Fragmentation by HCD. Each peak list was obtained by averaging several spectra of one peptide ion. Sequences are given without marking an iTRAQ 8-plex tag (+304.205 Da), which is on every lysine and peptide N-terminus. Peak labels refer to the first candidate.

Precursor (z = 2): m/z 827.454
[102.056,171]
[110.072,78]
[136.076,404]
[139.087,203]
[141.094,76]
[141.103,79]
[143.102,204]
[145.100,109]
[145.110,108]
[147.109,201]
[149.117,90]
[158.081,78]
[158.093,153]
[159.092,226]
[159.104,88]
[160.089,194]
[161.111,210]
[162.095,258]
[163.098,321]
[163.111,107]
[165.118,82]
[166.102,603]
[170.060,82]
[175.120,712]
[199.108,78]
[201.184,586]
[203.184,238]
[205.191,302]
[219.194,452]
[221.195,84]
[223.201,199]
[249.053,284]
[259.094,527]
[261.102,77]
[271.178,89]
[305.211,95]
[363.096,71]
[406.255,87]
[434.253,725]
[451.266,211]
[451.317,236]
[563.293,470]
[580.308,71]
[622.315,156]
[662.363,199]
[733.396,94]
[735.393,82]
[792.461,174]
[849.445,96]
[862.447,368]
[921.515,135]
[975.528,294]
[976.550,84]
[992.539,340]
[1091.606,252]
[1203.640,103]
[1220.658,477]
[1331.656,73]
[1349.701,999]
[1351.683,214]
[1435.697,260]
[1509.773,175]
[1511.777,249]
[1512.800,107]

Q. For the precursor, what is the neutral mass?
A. 1652.893 Da = 2 × (m/z − 1.00728).

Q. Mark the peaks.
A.
mz,ion
175.120,y(1) +R
451.266,y(3) +YL
580.308,y(4) +E
792.461,y(6) +LV
921.515,y(7) +E
992.539,y(8) +A
1091.606,y(9) +V
1220.658,y(10) +E
434.253,b(1) +E
563.293,b(2) +E
662.363,b(3) +V
733.396,b(4) +A
862.447,b(5) +E
975.528,b(6) +L
1203.640,b(8) +VE
158.093,y(1)-NH3
271.178,y(2)-NH3
406.255,a(1)
102.056,E immonium
136.076,Y immonium
305.211,whole tag

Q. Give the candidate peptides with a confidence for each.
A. EEVAELVEYLR (0.99)

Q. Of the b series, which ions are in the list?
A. b1, b2, b3, b4, b5, b6 and b8.

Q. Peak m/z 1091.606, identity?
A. m/z 1091.606, ion y(9), the last 9 residues (VAELVEYLR), charge 1+.

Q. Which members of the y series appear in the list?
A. y1, y3, y4, y6, y7, y8, y9 and y10.

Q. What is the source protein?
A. ATP-dependent zinc metalloprotease FtsH (ftsH, P0AAI3), residues 162 to 172.